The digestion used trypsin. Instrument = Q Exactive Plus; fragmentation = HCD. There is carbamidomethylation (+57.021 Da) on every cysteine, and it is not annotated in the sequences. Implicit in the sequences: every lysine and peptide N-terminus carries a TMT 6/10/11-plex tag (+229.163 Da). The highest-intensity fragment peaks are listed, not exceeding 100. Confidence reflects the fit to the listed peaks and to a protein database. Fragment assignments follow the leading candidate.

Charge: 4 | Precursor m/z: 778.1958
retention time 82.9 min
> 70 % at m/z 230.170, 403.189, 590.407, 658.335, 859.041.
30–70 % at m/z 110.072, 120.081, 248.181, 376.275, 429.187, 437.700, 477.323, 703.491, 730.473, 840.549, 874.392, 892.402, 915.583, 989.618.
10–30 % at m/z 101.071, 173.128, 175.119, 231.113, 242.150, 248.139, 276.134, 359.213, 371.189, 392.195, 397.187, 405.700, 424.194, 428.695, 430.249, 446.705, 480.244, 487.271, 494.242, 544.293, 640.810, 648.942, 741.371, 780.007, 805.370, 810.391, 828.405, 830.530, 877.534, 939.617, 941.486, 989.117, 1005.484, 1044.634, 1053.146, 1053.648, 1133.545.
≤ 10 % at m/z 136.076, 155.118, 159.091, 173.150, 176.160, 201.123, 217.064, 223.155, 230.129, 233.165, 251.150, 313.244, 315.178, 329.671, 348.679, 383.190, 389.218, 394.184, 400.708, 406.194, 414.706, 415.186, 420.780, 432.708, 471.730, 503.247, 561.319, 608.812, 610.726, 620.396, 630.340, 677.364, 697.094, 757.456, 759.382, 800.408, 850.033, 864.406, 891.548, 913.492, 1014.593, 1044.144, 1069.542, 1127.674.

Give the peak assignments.
376.275 → y1 +K
477.323 → y2 +T
590.407 → y3 +L
703.491 → y4 +I
840.549 → y5 +H
420.780 → y5^2+
939.617 → y6 +V
648.942 → y7^2+ +K
730.473 → y8^2+ +Y
780.007 → y9^2+ +V
830.530 → y10^2+ +T
859.041 → y11^2+ +G
915.583 → y12^2+ +L
610.726 → y12^3+
989.117 → y13^2+ +F
1053.146 → y14^2+ +Q
359.213 → b1 +E
430.249 → b2 +A
487.271 → b3 +G
544.293 → b4 +G
658.335 → b5 +N
805.370 → b6 +M(+15.99)
892.402 → b7 +S
1005.484 → b8 +I
1133.545 → b9 +Q
850.033 → y11-H2O^2+
1044.144 → y14-H2O^2+
1044.634 → y14-NH3^2+
741.371 → b6-CH4SO
828.405 → b7-CH4SO
874.392 → b7-H2O
941.486 → b8-CH4SO
1069.542 → b9-CH4SO
630.340 → a5
864.406 → a7
173.128 → int SI-CO
201.123 → int SI
223.155 → int HI-CO
242.150 → int IQ
248.139 → int QF-CO
251.150 → int HI
276.134 → int QF
389.218 → int IQF
620.396 → int VYK
757.456 → int YKVH
101.071 → Imm-Q
110.072 → Imm-H
120.081 → Imm-F
136.076 → Imm-Y
230.170 → whole tag
989.618 → y13^2+ M+1
1053.648 → y14^2+ M+1

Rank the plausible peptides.
EAGGNM(+15.99)SIQFLGTVYKVHILTK
Probability correct: 0.99
Could also be: -

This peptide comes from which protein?
Propionyl-CoA carboxylase alpha chain, mitochondrial (Pcca, Q91ZA3), residues 616 to 637.

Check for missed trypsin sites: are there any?
1 found, after K16.

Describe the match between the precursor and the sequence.
The calculated m/z comes out at 778.1976, for an error of -2.4 ppm.

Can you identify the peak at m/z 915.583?
The peak at m/z 915.583 belongs to y12^2+, i.e. the last 12 residues (LGTVYKVHILTK), charge 2+.